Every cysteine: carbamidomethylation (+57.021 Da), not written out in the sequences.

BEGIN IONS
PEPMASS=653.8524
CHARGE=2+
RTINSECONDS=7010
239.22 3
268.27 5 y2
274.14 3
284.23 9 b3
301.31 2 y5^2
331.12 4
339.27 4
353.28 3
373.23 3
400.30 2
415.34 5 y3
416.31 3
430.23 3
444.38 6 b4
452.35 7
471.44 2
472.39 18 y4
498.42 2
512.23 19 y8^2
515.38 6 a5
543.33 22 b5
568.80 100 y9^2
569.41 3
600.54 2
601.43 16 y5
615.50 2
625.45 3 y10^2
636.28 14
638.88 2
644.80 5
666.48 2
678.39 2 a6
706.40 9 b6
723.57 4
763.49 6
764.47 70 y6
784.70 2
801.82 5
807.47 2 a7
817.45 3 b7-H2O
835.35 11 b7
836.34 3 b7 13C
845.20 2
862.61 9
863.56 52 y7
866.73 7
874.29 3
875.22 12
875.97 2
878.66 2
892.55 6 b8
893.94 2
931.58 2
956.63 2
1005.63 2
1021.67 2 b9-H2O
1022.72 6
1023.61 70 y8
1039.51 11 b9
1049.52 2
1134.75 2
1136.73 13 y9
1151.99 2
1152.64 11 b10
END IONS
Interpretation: GLLCVYEGFLK[Label:13C(6)15N(2)] (99%)
Mods: a heavy SILAC label on K11
Molecular formula: C55[13C]6H95N11[15N]2O16S
Calculated monoisotopic mass: 1305.6882 Da
Matched intensity: 77%
Bonds covered: 10 of 10
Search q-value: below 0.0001
Organism: Staphylococcus aureus
Order not fixed by the main ion series: none

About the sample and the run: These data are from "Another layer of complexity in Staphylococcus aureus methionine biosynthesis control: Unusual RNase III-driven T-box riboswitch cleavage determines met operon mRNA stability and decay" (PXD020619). Organism(s): Staphylococcus aureus subsp. aureus str. Newman. Glass-bead lysis, TCEP reduction, iodoacetamide alkylation, tryptic in-solution digest, C18 ZipTip desalting; nanoLC (20 cm C18, 180 min acetonitrile gradient) on Orbitrap Elite/Velos Pro, full scan at 60,000 resolution, top-20 CID MS/MS in ion trap. enzyme=trypsin. Fragmentation = CID. Fragments were measured at unit resolution, so match them within 0.5 m/z.